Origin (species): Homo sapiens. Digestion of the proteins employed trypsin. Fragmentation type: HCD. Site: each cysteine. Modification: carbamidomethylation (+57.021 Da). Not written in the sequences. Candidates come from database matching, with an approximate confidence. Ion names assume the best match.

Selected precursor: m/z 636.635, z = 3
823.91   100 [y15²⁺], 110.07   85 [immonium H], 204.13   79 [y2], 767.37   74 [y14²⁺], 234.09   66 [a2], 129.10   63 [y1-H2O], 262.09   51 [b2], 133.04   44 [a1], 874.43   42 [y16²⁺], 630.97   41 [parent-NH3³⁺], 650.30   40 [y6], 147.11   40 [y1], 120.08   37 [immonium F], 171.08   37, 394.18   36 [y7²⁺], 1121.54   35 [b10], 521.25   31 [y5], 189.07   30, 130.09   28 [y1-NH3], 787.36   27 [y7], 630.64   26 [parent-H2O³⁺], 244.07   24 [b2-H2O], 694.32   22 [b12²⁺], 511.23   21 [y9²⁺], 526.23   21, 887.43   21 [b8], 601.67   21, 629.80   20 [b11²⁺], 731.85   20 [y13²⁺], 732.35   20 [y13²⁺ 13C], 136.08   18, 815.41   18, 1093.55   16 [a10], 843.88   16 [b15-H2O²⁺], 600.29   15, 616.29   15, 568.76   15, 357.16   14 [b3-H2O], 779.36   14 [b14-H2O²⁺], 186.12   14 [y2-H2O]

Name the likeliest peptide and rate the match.
CTLAARVDSFHESTEGK
Est. probability: 0.99
Other contenders: none in contention

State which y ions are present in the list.
y1, y2, y5, y6, y7, y9, y13, y14, y15 and y16.